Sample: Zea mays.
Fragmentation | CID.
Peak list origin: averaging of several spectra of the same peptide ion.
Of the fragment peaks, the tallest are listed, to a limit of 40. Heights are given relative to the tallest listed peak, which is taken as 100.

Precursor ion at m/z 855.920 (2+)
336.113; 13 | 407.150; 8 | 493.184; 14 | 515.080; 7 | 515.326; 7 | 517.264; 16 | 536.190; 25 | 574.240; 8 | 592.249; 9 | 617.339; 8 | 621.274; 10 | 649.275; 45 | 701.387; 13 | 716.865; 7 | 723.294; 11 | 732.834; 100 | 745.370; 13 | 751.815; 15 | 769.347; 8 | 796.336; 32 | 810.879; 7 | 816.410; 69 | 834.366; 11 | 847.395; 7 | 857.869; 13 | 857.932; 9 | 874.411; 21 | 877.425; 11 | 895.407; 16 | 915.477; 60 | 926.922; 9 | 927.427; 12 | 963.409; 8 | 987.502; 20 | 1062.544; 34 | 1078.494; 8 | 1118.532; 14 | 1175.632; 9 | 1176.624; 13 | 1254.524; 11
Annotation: 336.113: b3, 407.150: b4, 515.326: y4, 536.190: b5, 621.274: a6, 649.275: b6, 701.387: y6, 716.865: y13^2, 796.336: b7, 816.410: y7, 847.395: precursor-NH3^2, 895.407: b8, 915.477: y8, 1062.544: y9, 1175.632: y10, 1176.624: y10 13C
First choice: DYGAELFVN[+0.9840]GEIVQR, very high, 99%
Mods: deamidation on N9
Formula: C76H115N19O26
Theoretical neutral mass: 1709.8261 Da